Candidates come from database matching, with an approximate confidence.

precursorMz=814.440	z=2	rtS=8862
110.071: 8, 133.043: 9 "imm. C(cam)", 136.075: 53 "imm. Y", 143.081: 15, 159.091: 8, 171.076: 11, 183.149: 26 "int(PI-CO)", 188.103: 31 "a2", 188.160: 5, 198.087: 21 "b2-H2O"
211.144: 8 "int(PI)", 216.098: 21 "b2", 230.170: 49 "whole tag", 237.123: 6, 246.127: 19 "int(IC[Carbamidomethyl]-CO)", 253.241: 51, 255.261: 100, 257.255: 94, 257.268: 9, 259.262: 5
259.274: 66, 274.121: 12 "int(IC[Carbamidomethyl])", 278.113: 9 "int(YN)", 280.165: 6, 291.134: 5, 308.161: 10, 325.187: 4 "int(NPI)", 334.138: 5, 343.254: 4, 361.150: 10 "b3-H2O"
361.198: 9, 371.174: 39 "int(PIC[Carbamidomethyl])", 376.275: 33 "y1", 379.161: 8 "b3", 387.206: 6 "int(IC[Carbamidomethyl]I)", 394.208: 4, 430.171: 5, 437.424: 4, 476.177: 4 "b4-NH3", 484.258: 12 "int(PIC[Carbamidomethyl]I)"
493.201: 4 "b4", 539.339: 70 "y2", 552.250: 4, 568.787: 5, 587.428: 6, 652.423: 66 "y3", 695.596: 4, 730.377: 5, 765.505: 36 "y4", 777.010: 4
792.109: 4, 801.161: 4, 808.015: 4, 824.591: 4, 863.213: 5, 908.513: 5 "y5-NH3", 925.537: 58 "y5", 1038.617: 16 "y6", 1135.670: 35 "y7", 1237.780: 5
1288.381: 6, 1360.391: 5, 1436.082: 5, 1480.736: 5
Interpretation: NTYNPIC[Carbamidomethyl]IIYK[TMT6plex]
Confidence: confident, 99%
Modifications: carbamidomethylation on C7 and a TMT 6/10/11-plex tag on K11 | Monoisotopic mass: 1626.8643 Da | Matched intensity: 57% | From protein: Uncharacterized protein (MGAL_10B080421, A0A8B6HF91) | Protein positions: 93-103 | Protein's organism: Mytilus galloprovincialis | Measured neutral mass: 1626.865 Da

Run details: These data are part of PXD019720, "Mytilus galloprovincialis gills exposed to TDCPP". In terms of species, the sample is from Mytilus galloprovincialis. Recorded for this sample: run type: fraction series; material: gills; mixed conditions: control, solvent control (acetone) and TDCPP 10 µg/L at 7 and 28 days; extract: high pH reversed-phase peptide fraction; fraction: fraction 5. Digested with trypsin. Tandem mass spectra were obtained on LTQ Orbitrap Elite.